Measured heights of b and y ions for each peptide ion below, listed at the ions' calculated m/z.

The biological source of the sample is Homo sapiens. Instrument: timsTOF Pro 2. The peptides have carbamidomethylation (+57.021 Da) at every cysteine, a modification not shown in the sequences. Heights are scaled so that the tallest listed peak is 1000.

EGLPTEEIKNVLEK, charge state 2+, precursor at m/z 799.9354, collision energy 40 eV
276.155 : 385 y2;
300.155 : 708 b3;
389.239 : 815 y3;
488.308 : 215 y4;
602.351 : 692 y5;
730.446 : 185 y6;
843.530 : 615 y7;
972.572 : 354 y8;
1101.615 : 1000 y9;
1111.563 : 846 b10;
1202.663 : 523 y10;
1299.715 : 754 y11

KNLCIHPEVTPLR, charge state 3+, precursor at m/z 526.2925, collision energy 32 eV
385.256 : 284 y3;
406.237 : 695 y7^2;
474.767 : 400 y8^2;
486.303 : 547 y4;
516.260 : 484 b4;
585.372 : 779 y5;
611.324 : 1000 y10^2;
629.344 : 400 b5;
714.414 : 105 y6;
766.403 : 242 b6;
811.467 : 579 y7;
948.526 : 253 y8

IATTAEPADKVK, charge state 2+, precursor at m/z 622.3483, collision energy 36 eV
374.276 : 492 y3;
489.303 : 1000 y4;
560.340 : 461 y5;
657.393 : 385 y6;
786.436 : 569 y7;
857.473 : 185 y8;
958.520 : 923 y9;
1059.568 : 354 y10

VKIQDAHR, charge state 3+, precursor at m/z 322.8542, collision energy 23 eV
312.178 : 543 y2;
383.215 : 643 y3;
498.242 : 543 y4;
626.300 : 1000 y5;
739.385 : 143 y6

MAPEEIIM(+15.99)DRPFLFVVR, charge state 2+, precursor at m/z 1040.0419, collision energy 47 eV
877.529 : 379 y7;
931.426 : 1000 b8;
1033.630 : 396 y8;
1046.453 : 931 b9;
1202.554 : 172 b10

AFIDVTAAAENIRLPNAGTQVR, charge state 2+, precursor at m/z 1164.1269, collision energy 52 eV
447.224 : 667 b4;
560.315 : 1000 y5;
631.352 : 208 y6;
745.395 : 208 y7;
842.448 : 542 y8;
1372.722 : 208 b13

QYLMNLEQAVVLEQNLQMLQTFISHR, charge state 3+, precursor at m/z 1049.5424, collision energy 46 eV
399.210 : 594 y3;
405.213 : 391 b3;
512.294 : 333 y4;
760.410 : 188 y6;
763.381 : 580 b6;
888.469 : 623 y7;
1001.553 : 797 y8;
1091.519 : 1000 b9;
1128.102 : 145 y19^2;
1192.623 : 942 y20^2;
1306.187 : 565 y22^2;
1371.707 : 551 y23^2;
1486.754 : 449 b25^2

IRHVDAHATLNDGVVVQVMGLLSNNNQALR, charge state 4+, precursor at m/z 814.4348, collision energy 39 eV
487.299 : 512 y4;
621.347 : 548 b5;
672.344 : 1000 b12^2;
700.855 : 524 b13^2;
715.383 : 119 y13^2;
715.385 : 333 y6;
750.389 : 345 b14^2;
799.924 : 131 b15^2;
829.443 : 155 b7;
913.487 : 155 b17^2;
916.460 : 345 y8;
963.021 : 726 b18^2;
1029.544 : 452 y9;
1142.628 : 119 y10;
1199.649 : 571 y11;
1330.690 : 131 y12;
1429.758 : 155 y13

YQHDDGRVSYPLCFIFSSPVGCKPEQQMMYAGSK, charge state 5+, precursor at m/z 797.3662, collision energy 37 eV
291.166 : 75 y3;
362.203 : 346 y4;
429.188 : 203 b3;
525.267 : 910 y5;
529.736 : 444 b9^2;
544.215 : 368 b4;
611.268 : 496 b10^2;
656.307 : 406 y6;
659.242 : 293 b5;
659.794 : 158 b11^2;
716.336 : 188 b12^2;
779.347 : 158 y13^2;
787.348 : 481 y7;
796.352 : 293 b13^2;
807.857 : 75 y14^2;
857.391 : 504 y15^2;
869.886 : 158 b14^2;
905.918 : 323 y16^2;
926.428 : 188 b15^2;
949.434 : 368 y17^2;
992.950 : 75 y18^2;
1043.478 : 338 b17^2;
1066.484 : 218 y19^2;
1123.026 : 158 y20^2;
1135.520 : 368 b19^2;
1221.528 : 1000 b10;
1269.560 : 75 y11

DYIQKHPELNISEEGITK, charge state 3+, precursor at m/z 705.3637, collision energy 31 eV
248.160 : 292 y2;
279.098 : 422 b2;
392.182 : 539 b3;
393.201 : 461 b6^2;
418.266 : 149 y4;
506.248 : 584 b8^2;
520.240 : 182 b4;
547.309 : 169 y5;
552.301 : 169 y10^2;
562.790 : 390 b9^2;
619.812 : 422 b10^2;
665.348 : 312 y12^2;
676.351 : 532 y6;
676.354 : 669 b11^2;
733.878 : 299 y13^2;
763.383 : 480 y7;
784.391 : 247 b13^2;
785.394 : 169 b6;
797.925 : 416 y14^2;
861.955 : 520 y15^2;
876.467 : 136 y8;
882.447 : 312 b7;
918.497 : 325 y16^2;
990.510 : 305 y9;
1011.489 : 234 b8;
1103.594 : 1000 y10;
1232.637 : 357 y11;
1329.690 : 169 y12;
1351.700 : 130 b11;
1466.749 : 91 y13

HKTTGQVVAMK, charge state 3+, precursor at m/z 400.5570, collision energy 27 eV
266.161 : 425 b2;
278.153 : 959 y2;
349.190 : 1000 y3;
448.259 : 370 y4;
547.327 : 301 y5;
653.337 : 794 b6;
752.405 : 274 b7

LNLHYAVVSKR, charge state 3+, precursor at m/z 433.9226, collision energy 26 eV
303.214 : 688 y2;
390.246 : 375 y3;
480.275 : 363 y8^2;
489.314 : 575 y4;
588.383 : 1000 y5;
593.838 : 688 y10^2;
641.341 : 325 b5;
659.420 : 288 y6;
712.378 : 638 b6;
822.483 : 538 y7

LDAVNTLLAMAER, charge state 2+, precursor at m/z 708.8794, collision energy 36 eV
229.118 : 68 b2;
300.155 : 402 b3;
304.162 : 55 y2;
375.199 : 173 y3;
399.224 : 139 b4;
506.239 : 241 y4;
577.276 : 887 y5;
614.314 : 87 b6;
690.360 : 1000 y6;
727.398 : 121 b7;
803.444 : 320 y7;
840.483 : 94 b8;
904.492 : 213 y8;
1018.535 : 546 y9;
1117.603 : 94 y10;
1188.641 : 29 y11;
1303.667 : 100 y12